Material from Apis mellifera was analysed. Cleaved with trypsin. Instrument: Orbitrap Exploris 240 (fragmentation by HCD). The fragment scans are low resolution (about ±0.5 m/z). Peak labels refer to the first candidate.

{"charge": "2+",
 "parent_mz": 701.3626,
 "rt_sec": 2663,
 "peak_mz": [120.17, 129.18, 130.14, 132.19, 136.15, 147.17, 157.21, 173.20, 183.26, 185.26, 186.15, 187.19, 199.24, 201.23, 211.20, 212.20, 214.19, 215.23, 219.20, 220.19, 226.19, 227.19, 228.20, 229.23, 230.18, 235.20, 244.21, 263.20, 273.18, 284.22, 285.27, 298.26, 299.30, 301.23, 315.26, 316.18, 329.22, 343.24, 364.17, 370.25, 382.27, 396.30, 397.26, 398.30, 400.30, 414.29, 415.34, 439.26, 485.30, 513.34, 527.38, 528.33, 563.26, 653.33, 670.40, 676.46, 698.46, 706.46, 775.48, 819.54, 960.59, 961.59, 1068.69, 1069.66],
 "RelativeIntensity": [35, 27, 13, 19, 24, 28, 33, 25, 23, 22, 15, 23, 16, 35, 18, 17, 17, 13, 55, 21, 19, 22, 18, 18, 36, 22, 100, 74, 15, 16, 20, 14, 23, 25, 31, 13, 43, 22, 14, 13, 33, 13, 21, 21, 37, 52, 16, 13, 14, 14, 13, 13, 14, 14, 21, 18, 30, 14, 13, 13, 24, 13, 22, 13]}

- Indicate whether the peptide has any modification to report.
  None.

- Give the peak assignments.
  263.20 y2 +PF, 400.30 y3 +H, 563.26 y4 +Y, 676.46 y5 +L, 775.48 y6 +V, 960.59 y8 +GQ, 157.21 b2 +VG, 214.19 b3 +G, 329.22 b4 +D, 382.27 y3-H2O, 129.18 a2, 301.23 a4, 414.29 a5, 120.17 immonium F, 136.15 immonium Y, 961.59 y8 isotope

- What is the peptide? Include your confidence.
    VGGDLGQVLYHPF, 99%

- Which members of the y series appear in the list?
  y2, y3, y4, y5, y6 and y8.

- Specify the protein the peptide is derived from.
  NADH dehydrogenase [ubiquinone] 1 alpha subcomplex subunit 9, mitochondrial (LOC551866, A0A7M7GKD0), residues 101 to 113.